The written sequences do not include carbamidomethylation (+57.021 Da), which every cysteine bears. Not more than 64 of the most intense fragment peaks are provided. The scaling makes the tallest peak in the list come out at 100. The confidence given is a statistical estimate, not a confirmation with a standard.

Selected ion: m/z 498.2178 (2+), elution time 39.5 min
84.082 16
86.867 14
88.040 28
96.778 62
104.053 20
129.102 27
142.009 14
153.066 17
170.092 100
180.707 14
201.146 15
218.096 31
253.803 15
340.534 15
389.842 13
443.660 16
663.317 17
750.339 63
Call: NMSNGDVMK (0.90)
Mods: none
Cleavages seen: 2 of 8
Source protein: Peptidyl-prolyl cis-trans isomerase B (ppiB, P35137)
Protein positions: 129-137
Protein's organism: Bacillus subtilis
Neutral mass: 994.421 Da
Peak labels: 84.082 = imm(K-NH3), 88.040 = imm(D), 104.053 = imm(M), 129.102 = y1-H2O, 218.096 = a2, 663.317 = y6, 750.339 = y7

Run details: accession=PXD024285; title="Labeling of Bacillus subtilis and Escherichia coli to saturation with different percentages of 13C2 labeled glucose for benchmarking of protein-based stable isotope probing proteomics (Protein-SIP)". The study covers Escherichia coli and Bacillus subtilis subsp. subtilis 6051-HGW. Digestion protease: trypsin. Spectra were recorded on Q Exactive Plus using HCD fragmentation.